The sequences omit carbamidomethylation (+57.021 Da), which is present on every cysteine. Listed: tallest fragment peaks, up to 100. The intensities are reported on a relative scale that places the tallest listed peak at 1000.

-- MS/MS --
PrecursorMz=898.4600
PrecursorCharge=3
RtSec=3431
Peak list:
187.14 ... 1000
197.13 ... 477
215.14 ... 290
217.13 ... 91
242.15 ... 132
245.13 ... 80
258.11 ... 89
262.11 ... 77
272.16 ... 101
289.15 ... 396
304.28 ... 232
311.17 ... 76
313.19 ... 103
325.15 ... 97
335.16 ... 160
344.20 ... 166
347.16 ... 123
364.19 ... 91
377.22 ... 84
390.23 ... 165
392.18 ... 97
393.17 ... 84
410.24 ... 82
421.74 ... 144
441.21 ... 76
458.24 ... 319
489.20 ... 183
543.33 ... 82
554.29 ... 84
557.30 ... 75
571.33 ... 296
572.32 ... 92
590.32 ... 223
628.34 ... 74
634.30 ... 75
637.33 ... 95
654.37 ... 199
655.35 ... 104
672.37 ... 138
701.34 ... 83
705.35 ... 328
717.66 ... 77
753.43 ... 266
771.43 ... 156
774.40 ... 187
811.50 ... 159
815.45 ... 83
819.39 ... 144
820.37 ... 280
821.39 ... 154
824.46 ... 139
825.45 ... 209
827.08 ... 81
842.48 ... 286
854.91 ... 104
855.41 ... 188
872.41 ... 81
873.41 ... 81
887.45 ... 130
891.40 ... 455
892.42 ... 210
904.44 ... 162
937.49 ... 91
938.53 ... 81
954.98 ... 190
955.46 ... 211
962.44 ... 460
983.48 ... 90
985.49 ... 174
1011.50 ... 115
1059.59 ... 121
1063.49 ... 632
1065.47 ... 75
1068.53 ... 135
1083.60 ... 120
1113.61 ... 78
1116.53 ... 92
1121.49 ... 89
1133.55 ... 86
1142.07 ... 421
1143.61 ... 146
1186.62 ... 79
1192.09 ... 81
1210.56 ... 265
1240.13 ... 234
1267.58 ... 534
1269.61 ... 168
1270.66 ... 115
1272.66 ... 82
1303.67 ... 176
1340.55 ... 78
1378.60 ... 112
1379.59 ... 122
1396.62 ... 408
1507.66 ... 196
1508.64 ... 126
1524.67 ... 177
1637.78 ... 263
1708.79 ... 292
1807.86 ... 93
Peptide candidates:
#1 TLPVFNLTVALQEGFTAADDAEKDK, probability 0.99
Modifications: none
Chemical formula: C120H189N29O41
Calculated mass: 2692.3596 Da
Cleavages seen: 19 of 24
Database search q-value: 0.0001
Source protein: glutamine--tRNA ligase (TGGT1_217460, S7V1H6)
Position in protein: 798-822
Precursor neutral mass: 2692.358 Da
Residues the ladder does not order: T1-L2, P3-V4, A21-E22, K23-K25
Assignments: y3 390.23, y5 590.32, y6 705.35, y7 820.37, y8 891.40, y9 962.44, y10 1063.49, y11 1210.56, y12 1267.58, y12++ 634.30, y13 1396.62, y14 1524.67, y15 1637.78, y15++ 819.39, y16 1708.79, y16++ 854.91, y17 1807.86, y17++ 904.44, y18++ 954.98, y19++ 1011.50, y20++ 1068.53, y21++ 1142.07, y23++ 1240.13, b2 215.14, b6 672.37, y8-H2O 873.41, y13-H2O 1378.60, y13-NH3 1379.59, y14-NH3 1507.66, y21-NH3++ 1133.55, b2-H2O 197.13, b6-H2O 654.37, b6-NH3 655.35, a2 187.14, int. LQ 242.15, int. QE 258.11, int. TVA 272.16, int. ALQ 313.19, int. PVF 344.20, int. PVFN 458.24, int. PVFNL 571.33, y16++ M+1 855.41

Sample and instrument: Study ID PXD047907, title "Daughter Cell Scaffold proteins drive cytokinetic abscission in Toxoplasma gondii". Species: Toxoplasma gondii GT1. The study characterises Daughter Cell Scaffold proteins (DCS1, DCS2, PP2A-B2/DCS3) needed for cytokinetic abscission in Toxoplasma gondii tachyzoites. HA-tagged auxin-degradable strains and the parental Tir1 strain were used in anti-HA co-immunoprecipitations, with input and bound fractions analysed by mass spectrometry to find interacting partners. The sample: material: tachyzoites. For digestion, trypsin was used. Instrument of acquisition: Q Exactive.